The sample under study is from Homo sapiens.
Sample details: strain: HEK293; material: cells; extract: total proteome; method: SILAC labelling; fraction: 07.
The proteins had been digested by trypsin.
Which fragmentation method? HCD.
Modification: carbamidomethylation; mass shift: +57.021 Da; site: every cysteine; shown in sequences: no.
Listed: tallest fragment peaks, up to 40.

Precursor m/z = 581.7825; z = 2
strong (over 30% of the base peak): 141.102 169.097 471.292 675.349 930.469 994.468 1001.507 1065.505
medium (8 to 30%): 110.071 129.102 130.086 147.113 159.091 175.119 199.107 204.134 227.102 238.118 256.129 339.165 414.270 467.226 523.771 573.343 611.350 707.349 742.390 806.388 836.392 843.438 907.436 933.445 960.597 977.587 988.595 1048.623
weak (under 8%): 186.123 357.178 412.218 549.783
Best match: PASTMGM[Oxidation]GPLGK
Probability correct: 0.98
PTMs: oxidation on M7
Molecular formula: C48H83N13O16S2
Calculated mass: 1161.5522 Da
Protein: Treacle protein (TCOF1, Q13428)
Residues: 508-519
Precursor neutral mass: 1161.550 Da
Ions assigned:
* 129.102 = y1-H2O
* 130.086 = y1-NH3
* 141.102 = a2
* 147.113 = y1
* 169.097 = b2
* 186.123 = y2-H2O
* 204.134 = y2
* 238.118 = b3-H2O
* 256.129 = b3
* 339.165 = b4-H2O
* 357.178 = b4
* 414.270 = y4
* 471.292 = y5
* 549.783 = parent-CH4SO++
* 611.350 = y7-CH4SO
* 675.349 = y7
* 742.390 = y8-CH4SO
* 806.388 = y8
* 843.438 = y9-CH4SO
* 907.436 = y9
* 930.469 = y10-CH4SO
* 994.468 = y10
* 1001.507 = y11-CH4SO
* 1065.505 = y11